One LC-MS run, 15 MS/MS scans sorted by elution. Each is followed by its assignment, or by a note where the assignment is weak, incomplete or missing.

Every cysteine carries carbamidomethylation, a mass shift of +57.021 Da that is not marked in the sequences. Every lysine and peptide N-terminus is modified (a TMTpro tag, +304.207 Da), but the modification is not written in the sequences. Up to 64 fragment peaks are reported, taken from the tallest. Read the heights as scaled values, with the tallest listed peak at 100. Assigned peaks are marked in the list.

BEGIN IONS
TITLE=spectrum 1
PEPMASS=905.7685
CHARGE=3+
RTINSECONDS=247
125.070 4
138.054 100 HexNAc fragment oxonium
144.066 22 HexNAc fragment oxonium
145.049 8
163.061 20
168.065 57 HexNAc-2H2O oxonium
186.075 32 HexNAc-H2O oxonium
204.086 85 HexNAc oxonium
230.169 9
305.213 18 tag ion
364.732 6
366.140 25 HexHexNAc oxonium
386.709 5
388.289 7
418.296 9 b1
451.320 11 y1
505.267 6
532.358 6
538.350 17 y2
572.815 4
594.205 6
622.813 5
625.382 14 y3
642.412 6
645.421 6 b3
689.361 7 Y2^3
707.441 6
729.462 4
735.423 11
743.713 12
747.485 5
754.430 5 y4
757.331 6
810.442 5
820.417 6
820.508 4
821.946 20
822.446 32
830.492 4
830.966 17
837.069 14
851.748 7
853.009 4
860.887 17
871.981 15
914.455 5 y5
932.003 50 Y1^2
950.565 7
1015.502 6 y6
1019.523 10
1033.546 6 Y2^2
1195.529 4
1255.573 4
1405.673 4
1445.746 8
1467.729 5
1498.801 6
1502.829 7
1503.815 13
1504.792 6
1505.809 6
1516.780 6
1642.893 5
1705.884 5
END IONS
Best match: LN[Glycan:HexNAc2Hex4]ITCESSK with an M+1 precursor (fairly confident)
Modifications: an N-glycan of composition HexNAc2Hex4 on N2
Bonds covered: 7 of 8
Source protein: Anoctamin-6 (ANO6, Q4KMQ2)
Protein positions: 360-368
Species: Homo sapiens
Observed mass: 2714.284 Da (M+1 peak)
Residues whose order the peaks leave open: N2-I3

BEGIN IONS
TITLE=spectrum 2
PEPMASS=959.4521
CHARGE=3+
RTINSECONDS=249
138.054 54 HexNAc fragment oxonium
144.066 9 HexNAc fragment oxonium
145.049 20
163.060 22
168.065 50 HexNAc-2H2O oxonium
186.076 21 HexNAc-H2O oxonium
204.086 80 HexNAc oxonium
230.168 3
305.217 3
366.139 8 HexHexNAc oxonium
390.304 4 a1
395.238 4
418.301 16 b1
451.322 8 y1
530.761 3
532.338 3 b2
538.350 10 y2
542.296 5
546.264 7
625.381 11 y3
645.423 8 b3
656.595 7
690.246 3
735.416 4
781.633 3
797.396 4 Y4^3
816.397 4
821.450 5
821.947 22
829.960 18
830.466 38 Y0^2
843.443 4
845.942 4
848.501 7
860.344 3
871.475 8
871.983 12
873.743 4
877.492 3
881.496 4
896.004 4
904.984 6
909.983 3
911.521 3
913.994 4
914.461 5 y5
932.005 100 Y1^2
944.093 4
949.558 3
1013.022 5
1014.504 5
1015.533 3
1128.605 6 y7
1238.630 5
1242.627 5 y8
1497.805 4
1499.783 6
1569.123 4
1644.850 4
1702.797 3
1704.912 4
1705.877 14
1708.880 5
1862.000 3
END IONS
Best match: LN[Glycan:HexNAc2Hex5]ITCESSK (fairly confident)
Modifications: an N-glycan of composition HexNAc2Hex5 on N2
Bonds covered: 7 of 8
Source protein: Anoctamin-6 (ANO6, Q4KMQ2)
Protein positions: 360-368
Species: Homo sapiens
Observed mass: 2875.334 Da
Residues whose order the peaks leave open: C5-E6

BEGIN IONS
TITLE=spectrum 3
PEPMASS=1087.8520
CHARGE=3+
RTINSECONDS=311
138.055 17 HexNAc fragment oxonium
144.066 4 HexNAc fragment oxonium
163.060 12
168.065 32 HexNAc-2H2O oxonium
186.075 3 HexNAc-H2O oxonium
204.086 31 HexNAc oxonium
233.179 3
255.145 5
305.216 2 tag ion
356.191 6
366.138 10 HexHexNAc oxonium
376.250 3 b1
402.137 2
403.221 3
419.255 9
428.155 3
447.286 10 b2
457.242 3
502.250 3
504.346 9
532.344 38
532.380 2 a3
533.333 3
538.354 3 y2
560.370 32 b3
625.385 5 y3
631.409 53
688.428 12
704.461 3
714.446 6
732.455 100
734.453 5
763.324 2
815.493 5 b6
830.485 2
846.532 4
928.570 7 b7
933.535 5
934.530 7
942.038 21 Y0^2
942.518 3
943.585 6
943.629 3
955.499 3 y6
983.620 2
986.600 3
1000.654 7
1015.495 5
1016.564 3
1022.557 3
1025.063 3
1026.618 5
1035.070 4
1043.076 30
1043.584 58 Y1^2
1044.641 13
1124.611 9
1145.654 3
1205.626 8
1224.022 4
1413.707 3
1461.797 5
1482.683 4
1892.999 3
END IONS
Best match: AAIPSALDTN[Glycan:HexNAc2Hex6]SSK (fairly confident)
Modifications: an N-glycan of composition HexNAc2Hex6 on N10
Bonds covered: 7 of 12
Source protein: Galectin-3-binding protein (LGALS3BP, Q08380)
Protein positions: 542-554
Species: Homo sapiens
Observed mass: 3260.534 Da
Residues whose order the peaks leave open: P4-A6, D8-N10, S12-K13

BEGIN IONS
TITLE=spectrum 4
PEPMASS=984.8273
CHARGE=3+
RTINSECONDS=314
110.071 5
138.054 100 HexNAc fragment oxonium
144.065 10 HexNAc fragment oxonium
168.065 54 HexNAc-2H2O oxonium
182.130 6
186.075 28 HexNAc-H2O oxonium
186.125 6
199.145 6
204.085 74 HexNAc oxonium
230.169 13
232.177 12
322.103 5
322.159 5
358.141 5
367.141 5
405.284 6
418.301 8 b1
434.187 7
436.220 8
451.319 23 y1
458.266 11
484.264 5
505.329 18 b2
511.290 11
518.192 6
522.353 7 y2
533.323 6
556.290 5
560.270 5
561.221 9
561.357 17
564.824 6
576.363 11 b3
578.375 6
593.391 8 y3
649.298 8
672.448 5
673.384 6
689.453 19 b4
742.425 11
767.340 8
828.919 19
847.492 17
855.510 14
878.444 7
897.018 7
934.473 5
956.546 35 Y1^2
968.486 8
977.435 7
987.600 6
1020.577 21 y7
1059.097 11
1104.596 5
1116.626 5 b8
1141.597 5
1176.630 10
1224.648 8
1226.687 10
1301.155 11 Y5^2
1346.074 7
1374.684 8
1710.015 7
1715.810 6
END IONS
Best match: LSAIPNDTAAK with an N-glycan of about 1241 Da, composition not settled, taking the precursor as the M+2 isotope peak (fairly confident)
Observed mass: 2951.460 Da

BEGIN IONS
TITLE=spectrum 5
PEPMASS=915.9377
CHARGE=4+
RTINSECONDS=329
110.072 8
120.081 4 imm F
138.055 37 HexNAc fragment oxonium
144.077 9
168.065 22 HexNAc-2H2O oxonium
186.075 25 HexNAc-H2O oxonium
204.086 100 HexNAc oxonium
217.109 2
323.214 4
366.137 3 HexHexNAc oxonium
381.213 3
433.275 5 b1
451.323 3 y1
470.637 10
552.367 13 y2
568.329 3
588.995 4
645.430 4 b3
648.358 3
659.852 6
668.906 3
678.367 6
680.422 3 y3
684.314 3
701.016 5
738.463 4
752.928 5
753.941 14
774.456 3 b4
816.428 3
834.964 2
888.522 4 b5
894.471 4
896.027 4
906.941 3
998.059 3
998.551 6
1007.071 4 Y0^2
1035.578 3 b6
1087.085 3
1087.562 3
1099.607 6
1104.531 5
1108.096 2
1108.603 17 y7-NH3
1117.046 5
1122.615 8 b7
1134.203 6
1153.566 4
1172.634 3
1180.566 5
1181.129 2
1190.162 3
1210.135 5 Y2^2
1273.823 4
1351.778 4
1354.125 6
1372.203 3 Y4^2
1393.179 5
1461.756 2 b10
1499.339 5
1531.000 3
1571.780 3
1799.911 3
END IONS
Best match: QIVENFSPNQTK, glycosylated (about 1648 Da of glycan, composition uncertain) (fairly confident)
Observed mass: 3659.722 Da

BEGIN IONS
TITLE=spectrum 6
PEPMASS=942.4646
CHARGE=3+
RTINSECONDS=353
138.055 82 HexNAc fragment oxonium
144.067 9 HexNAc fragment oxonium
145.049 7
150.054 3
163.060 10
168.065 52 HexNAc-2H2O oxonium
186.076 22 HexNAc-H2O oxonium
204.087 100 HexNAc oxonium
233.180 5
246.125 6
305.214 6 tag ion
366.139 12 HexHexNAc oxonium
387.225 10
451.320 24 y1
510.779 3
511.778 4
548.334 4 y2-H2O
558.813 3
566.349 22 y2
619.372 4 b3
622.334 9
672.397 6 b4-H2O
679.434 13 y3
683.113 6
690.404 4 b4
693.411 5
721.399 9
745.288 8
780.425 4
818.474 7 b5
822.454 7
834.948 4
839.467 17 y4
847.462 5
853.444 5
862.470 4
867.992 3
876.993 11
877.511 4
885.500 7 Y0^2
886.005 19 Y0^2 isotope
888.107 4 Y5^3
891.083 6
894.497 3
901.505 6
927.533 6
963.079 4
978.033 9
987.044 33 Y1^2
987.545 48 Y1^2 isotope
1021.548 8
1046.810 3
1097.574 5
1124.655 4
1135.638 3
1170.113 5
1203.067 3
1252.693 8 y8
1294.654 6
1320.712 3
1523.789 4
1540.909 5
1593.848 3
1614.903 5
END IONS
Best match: N[Glycan:HexNAc2Hex4]VTAQICIDK with an M+1 precursor (fairly confident)
Modifications: an N-glycan of composition HexNAc2Hex4 on N1
Bonds covered: 8 of 9
Source protein: Collagen alpha-1(VI) chain (COL6A1, P12109)
Protein positions: 804-813
Species: Homo sapiens
Observed mass: 2824.372 Da (M+1 peak)
Residues whose order the peaks leave open: N1-V2

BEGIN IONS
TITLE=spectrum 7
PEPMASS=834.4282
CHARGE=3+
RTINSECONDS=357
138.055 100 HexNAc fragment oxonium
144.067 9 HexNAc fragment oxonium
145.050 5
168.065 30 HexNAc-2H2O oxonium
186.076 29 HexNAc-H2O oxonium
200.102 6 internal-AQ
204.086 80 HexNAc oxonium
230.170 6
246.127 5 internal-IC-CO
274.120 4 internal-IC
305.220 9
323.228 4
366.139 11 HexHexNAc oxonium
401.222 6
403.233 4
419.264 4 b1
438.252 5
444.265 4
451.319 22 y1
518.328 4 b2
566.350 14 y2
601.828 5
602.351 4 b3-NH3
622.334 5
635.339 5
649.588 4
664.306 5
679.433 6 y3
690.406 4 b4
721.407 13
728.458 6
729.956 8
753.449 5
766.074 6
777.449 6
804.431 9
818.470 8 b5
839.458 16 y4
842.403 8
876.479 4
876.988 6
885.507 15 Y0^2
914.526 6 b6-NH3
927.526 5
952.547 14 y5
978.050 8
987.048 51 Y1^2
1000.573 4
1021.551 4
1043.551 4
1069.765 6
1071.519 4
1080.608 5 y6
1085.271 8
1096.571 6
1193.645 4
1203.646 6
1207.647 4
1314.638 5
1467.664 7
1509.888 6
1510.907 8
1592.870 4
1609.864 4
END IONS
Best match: N[Glycan:HexNAc2Hex2]VTAQICIDK with an M+1 precursor (fairly confident)
Modifications: an N-glycan of composition HexNAc2Hex2 on N1
Bonds covered: 8 of 9
Source protein: Collagen alpha-1(VI) chain (COL6A1, P12109)
Protein positions: 804-813
Species: Homo sapiens
Observed mass: 2500.263 Da (M+1 peak)
Residues whose order the peaks leave open: T3-A4

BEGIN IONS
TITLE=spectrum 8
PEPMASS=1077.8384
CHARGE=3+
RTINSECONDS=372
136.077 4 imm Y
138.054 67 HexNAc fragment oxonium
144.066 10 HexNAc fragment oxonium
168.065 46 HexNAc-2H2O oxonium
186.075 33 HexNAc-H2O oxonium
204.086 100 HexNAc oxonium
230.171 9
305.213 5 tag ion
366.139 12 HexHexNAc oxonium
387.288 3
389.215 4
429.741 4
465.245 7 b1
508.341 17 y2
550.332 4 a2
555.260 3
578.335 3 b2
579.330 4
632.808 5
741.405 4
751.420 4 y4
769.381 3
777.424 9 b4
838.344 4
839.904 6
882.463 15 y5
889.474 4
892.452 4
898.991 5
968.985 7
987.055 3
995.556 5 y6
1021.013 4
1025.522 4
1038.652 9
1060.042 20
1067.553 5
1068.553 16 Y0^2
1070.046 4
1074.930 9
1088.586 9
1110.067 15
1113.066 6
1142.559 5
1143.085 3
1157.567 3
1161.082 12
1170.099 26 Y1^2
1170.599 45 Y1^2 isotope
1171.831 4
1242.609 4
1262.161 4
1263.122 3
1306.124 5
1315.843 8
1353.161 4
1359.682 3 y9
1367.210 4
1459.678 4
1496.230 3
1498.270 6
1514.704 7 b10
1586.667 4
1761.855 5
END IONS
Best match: CIQAN[Glycan:HexNAc3Hex3]YSLMENGK (fairly confident)
Modifications: an N-glycan of composition HexNAc3Hex3 on N5
Bonds covered: 8 of 12
Source protein: Apolipoprotein D (APOD, P05090)
Protein positions: 61-73
Species: Homo sapiens
Observed mass: 3230.493 Da
Residues whose order the peaks leave open: Q3-A4, N5-S7, G12-K13

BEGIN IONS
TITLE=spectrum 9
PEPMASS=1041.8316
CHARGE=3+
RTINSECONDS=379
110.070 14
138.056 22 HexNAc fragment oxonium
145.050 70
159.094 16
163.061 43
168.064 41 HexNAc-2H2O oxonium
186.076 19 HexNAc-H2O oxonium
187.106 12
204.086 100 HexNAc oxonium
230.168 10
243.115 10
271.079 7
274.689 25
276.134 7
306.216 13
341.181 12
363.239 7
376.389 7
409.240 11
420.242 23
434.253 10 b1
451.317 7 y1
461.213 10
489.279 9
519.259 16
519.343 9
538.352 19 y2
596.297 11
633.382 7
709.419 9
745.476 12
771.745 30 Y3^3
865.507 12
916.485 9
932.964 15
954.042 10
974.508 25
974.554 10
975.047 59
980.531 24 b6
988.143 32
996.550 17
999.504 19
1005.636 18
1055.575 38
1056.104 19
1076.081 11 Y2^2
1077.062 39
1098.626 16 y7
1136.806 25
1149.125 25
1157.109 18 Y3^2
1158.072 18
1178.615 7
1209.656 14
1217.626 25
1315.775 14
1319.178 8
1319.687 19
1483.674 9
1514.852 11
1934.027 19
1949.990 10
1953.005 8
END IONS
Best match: ENVGIYN[Glycan:HexNAc2Hex6]LSK (fairly confident)
Modifications: an N-glycan of composition HexNAc2Hex6 on N7
Bonds covered: 5 of 9
Observed mass: 3122.473 Da
Residues whose order the peaks leave open: N2-V3, G4-Y6, N7-L8

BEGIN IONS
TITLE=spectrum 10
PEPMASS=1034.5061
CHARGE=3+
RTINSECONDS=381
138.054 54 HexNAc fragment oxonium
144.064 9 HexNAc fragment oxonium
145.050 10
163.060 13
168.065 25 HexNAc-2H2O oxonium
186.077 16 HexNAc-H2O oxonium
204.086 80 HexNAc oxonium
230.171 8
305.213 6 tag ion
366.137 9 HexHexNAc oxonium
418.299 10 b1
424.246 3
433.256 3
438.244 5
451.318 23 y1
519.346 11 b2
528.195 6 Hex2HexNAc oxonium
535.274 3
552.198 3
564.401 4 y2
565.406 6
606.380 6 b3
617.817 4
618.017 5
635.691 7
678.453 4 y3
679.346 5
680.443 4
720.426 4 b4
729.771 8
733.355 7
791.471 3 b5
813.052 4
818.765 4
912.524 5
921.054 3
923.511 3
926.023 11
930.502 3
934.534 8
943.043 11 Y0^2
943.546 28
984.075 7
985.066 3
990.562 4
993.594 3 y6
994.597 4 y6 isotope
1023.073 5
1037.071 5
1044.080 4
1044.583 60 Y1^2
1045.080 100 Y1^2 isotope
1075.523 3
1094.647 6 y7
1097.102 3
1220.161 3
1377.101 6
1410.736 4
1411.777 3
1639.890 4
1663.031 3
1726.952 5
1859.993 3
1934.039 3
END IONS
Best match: ITSN[Glycan:HexNAc2Hex5]ATSDLNIK (fairly confident)
Modifications: an N-glycan of composition HexNAc2Hex5 on N4
Bonds covered: 9 of 11
Source protein: Beta-sarcoglycan (SGCB, Q16585)
Protein positions: 208-219
Species: Homo sapiens
Observed mass: 3100.496 Da
Residues whose order the peaks leave open: S7-L9

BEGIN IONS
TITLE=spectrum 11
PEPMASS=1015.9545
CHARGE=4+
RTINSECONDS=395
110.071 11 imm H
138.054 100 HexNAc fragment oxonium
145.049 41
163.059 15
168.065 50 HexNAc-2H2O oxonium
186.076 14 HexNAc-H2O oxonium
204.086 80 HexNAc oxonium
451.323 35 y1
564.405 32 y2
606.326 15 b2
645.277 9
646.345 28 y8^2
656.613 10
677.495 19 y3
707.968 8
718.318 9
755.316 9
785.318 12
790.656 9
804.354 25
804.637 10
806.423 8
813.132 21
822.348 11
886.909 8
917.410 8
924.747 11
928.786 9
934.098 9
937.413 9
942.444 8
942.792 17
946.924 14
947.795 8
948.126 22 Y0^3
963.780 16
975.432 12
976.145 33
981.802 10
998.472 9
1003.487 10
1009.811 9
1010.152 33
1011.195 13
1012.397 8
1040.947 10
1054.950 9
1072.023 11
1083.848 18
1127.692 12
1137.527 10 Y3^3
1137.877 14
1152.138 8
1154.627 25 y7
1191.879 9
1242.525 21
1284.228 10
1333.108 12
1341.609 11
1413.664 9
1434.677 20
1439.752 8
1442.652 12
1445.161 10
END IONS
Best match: WDCHSN[Glycan:HexNAc2Hex5]QTAFHGCMELLK with an M+2 precursor (fairly confident)
Modifications: an N-glycan of composition HexNAc2Hex5 on N6
Bonds covered: 6 of 17
Source protein: Contactin-associated protein 1 (CNTNAP1, P78357)
Protein positions: 494-511
Species: Homo sapiens
Observed mass: 4059.789 Da (M+2 peak)
Residues whose order the peaks leave open: W1-D2, C3-F10, G12-E15

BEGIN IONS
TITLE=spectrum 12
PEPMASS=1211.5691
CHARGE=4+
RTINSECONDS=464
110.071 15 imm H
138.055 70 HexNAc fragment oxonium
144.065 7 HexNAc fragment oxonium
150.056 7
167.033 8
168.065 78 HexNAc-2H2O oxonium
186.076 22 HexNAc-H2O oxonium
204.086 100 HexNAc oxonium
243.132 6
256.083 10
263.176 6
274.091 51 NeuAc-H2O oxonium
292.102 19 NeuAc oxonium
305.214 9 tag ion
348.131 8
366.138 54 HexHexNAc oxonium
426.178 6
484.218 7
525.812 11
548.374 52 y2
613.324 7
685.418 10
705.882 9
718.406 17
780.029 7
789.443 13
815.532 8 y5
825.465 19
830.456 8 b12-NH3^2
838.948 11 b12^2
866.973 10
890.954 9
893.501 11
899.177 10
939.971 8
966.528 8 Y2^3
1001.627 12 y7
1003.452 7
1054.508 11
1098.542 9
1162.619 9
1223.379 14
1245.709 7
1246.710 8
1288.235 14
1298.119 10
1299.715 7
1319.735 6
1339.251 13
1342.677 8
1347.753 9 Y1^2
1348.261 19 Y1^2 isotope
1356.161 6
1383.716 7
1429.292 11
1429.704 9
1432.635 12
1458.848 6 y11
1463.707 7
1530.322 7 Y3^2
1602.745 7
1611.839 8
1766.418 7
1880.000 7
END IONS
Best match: LHINHNNLTESVGPLPK plus an N-glycan near 2352 Da; its composition is open (fairly confident)
Observed mass: 4842.247 Da

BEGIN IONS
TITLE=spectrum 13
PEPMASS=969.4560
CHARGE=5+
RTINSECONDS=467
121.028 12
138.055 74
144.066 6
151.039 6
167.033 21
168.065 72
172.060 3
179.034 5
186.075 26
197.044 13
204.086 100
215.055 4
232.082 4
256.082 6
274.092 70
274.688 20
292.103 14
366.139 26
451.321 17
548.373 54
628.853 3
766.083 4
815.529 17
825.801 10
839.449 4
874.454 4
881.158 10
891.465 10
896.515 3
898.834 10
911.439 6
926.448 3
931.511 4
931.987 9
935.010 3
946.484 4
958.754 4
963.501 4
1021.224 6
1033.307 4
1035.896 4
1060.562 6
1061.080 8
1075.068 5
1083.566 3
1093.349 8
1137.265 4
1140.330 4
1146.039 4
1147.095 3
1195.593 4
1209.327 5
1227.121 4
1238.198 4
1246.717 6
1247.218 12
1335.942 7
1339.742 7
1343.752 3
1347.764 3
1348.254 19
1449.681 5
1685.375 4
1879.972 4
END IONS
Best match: no reliable match
Observed mass: 4842.244 Da

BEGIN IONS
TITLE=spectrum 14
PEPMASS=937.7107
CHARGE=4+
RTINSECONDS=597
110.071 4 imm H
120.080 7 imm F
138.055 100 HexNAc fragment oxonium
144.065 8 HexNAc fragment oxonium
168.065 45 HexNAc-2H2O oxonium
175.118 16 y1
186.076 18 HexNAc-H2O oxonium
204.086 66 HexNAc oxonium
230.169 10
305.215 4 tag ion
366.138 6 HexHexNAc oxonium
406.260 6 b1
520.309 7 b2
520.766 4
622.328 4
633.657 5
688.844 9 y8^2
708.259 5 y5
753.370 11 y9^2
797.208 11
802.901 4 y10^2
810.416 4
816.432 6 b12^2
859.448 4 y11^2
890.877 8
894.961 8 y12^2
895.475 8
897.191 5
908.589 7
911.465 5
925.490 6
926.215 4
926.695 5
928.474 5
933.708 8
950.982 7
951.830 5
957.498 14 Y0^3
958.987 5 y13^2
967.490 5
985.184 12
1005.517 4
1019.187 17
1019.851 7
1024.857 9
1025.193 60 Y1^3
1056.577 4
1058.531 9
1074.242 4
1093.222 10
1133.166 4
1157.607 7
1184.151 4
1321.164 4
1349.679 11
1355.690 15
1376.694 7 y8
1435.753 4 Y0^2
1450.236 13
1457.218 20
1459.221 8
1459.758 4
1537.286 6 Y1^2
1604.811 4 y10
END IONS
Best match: TNSTFVQALVEHVKEECDR plus an N-glycan near 876 Da; its composition is open, taking the precursor as the M+1 isotope peak (fairly confident)
Observed mass: 3746.814 Da

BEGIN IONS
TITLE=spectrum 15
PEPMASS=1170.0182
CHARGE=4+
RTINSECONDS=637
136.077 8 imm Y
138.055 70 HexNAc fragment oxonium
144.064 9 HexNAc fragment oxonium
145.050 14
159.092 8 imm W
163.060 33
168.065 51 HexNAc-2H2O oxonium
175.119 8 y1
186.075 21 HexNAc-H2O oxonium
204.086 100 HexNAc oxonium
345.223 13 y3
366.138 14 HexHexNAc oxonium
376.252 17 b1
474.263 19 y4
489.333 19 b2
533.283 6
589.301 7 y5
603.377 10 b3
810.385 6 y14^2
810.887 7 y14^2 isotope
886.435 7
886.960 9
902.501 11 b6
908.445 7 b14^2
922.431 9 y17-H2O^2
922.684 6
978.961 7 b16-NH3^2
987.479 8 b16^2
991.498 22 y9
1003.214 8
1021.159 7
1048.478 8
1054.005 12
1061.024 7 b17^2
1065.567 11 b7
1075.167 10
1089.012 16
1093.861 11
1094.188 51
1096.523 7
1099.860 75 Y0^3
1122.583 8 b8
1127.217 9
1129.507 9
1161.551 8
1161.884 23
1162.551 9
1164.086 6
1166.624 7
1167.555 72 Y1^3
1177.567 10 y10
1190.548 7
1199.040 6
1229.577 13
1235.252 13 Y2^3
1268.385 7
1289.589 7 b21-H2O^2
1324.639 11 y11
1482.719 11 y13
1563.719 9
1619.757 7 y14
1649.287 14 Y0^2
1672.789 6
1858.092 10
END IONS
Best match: AINQGNYGWQAGN[Glycan:HexNAc2Hex6]HSAFWGMTLDEGIR with an M+1 precursor (fairly confident)
Modifications: an N-glycan of composition HexNAc2Hex6 on N13
Bonds covered: 15 of 26
Source protein: Tubulointerstitial nephritis antigen-like (TINAGL1, Q9GZM7)
Protein positions: 149-175
Species: Homo sapiens
Observed mass: 4676.044 Da (M+1 peak)
Residues whose order the peaks leave open: Q4-N6, W9-N13, S15-A16, G19-L22, G25-I26

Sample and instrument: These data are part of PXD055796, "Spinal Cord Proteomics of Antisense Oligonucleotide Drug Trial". This one is from Homo sapiens. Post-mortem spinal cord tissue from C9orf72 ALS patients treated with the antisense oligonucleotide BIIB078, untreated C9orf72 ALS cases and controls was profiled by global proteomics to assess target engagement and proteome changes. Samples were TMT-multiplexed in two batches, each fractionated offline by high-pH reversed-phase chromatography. Digestion protease: trypsin. Instrument: Orbitrap Astral (fragmentation by HCD).